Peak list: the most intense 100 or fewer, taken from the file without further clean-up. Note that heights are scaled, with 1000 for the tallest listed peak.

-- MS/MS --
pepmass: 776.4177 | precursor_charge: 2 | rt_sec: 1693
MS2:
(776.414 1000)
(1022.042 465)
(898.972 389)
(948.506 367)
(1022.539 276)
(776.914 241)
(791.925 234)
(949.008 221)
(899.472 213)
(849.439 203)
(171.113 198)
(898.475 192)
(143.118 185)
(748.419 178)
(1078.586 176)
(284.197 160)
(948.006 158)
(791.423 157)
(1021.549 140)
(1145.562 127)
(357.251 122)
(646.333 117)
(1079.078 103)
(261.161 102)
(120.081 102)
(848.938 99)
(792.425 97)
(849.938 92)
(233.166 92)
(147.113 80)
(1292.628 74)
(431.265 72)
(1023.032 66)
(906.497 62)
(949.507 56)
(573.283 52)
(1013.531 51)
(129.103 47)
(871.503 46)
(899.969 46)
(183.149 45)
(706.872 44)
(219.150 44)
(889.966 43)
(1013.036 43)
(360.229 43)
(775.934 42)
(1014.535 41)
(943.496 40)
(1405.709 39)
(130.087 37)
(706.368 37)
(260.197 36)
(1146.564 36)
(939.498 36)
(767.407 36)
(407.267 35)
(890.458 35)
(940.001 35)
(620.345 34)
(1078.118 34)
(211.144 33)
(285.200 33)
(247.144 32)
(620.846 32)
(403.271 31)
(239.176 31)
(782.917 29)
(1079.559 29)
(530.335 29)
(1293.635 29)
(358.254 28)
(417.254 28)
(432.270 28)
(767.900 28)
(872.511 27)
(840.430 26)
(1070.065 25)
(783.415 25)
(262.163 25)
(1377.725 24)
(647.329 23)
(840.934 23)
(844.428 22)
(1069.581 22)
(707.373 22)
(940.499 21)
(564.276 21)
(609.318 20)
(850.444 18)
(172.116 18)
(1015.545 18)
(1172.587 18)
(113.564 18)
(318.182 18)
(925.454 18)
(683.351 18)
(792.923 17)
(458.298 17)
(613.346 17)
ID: FLRNDPTVSDFIK
Certainty: 99%
Mods: none | Mass error: +7.4 ppm | Intensity explained: 32% | Bond coverage: 7 of 12 | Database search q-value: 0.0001 | Measured neutral mass: 1550.821 Da | Residues the ladder does not order: F1-L2, R3-D5, P6-T7, S9-D10
Ion assignments:
ion	m/z
y1 +K	147.113
y2 +I	260.197
y3 +F	407.267
y5 +SD	609.318
y8 +PTV	906.497
b2 +FL	261.161
b5 +RND	646.333
b7 +PT	844.428
b8 +V	943.496
b10 +SD	1145.562
b10 2+	573.283
b11 +F	1292.628
b12 +I	1405.709
y1-H2O	129.103
y1-NH3	130.087
y7-H2O	791.423
b10-H2O 2+	564.276
a2	233.166
a12	1377.725
precursor-H2O 2+	767.407
precursor 2+	776.414
imm F	120.081
b2 isotope	262.163
precursor 2+ isotope	776.914
y7-H2O isotope	792.425
b10 isotope	1146.564
b11 isotope	1293.635
Looks chimeric with: AVIFVVDGLGDRPDKNGNTPLK, charge 3, m/z 775.76; its peaks: b2 171.113, b3 284.197, y3 357.251, b4 431.265, y4 458.298, b5 530.335, y8 871.503

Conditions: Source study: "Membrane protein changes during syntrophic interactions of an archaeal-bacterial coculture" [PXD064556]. Organisms in this study: Nitratidesulfovibrio vulgaris str. Hildenborough and Methanococcus maripaludis S2. Sample details: treatment: monoculture; material: whole cells; medium: CCMA medium, anaerobic, 37 °C; time: stationary phase. Proteins were subjected to digestion with trypsin. Note that the data were acquired on Orbitrap Exploris 480 with HCD fragmentation.